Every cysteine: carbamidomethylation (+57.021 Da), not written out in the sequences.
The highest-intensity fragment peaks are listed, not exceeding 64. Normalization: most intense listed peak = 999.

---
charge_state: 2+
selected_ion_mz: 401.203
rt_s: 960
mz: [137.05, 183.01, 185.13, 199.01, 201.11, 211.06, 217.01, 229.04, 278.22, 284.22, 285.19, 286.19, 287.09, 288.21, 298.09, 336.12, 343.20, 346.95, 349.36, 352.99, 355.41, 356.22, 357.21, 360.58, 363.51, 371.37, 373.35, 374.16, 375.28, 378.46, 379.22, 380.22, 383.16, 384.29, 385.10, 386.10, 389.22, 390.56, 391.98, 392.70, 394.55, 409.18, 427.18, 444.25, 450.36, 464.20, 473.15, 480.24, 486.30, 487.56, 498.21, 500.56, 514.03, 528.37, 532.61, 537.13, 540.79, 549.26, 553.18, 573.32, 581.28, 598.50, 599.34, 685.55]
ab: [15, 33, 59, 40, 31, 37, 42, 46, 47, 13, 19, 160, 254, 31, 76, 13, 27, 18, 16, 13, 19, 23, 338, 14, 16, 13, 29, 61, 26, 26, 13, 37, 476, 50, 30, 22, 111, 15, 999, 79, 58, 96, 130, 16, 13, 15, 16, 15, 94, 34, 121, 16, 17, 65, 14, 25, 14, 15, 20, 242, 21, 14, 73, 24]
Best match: EVSEATR[+10.0083]
Confidence in the match: firm, 99%
Modified residues: a heavy SILAC label on R7 | Matched intensity: 58% | Backbone bonds with an ion: 5 of 6 | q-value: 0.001 | Source protein: Triosephosphate isomerase (tpiA, A6QF83) | Position in protein: 203-209 | Species: Staphylococcus aureus | Order taken from the database: E1-V2
What each peak is:
185.13 → y(1)
286.19 → y(2)
357.21 → y(3)
486.30 → y(4)
573.32 → y(5)
287.09 → y(5)²⁺
229.04 → b(2)
211.06 → b(2)-H2O
298.09 → b(3)-H2O
427.18 → b(4)-H2O
498.21 → b(5)-H2O
599.34 → b(6)-H2O
201.11 → a(2)
391.98 → parent-H2O²⁺

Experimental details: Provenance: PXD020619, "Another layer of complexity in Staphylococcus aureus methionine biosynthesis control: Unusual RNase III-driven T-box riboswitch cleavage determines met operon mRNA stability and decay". Sample: Staphylococcus aureus subsp. aureus str. Newman. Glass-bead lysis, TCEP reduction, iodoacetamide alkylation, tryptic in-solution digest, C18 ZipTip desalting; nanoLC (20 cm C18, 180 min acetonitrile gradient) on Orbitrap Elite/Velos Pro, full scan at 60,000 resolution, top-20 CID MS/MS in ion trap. The peptides come from proteins digested with trypsin. The spectra were recorded with CID fragmentation. Low-resolution MS/MS; allow 0.5 m/z on fragment masses.